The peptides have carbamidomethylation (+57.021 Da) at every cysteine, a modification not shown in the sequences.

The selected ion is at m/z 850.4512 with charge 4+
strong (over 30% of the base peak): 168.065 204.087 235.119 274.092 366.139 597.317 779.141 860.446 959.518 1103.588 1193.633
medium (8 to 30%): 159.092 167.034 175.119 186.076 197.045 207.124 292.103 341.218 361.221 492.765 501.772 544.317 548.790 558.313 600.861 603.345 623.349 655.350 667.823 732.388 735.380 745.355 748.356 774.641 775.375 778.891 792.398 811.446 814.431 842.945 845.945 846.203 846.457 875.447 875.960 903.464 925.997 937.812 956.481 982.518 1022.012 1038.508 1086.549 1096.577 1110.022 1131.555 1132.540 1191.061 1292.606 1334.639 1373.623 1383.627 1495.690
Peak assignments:
175.119  y1+
361.221  y3+
603.345  y5+
732.388  y6+
860.446  y7+
959.518  y8+
1096.577  y9+
548.790  y9++
1193.633  y10+
597.317  y10++
1022.012  y17++
775.375  b7+
903.464  b8+
501.772  b9++
558.313  b10++
811.446  b15++
875.960  b16++
982.518  b18++
655.350  b18+++
1103.588  b20++
492.765  b9-H2O++
845.945  prec-H2O++++
846.203  prec-NH3++++
207.124  int PH-CO
235.119  int PH
846.457  prec-NH3++++ isotope
Peptide: SPRPSSYKVILGAHQEVNLEPHVQEIEVSR (prob. 99%)
Modifications: none
Chemical formula: C149H240N44O47
Calculated mass: 3397.7743 Da
Measured neutral mass: 3397.776 Da
Residues whose order the peaks leave open: S1-Y7, L11-A13, H14-Q15, V17-N18, L19-E20, I26-E27, V28-S29

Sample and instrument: Digestion enzyme: trypsin. The data were collected using HCD fragmentation.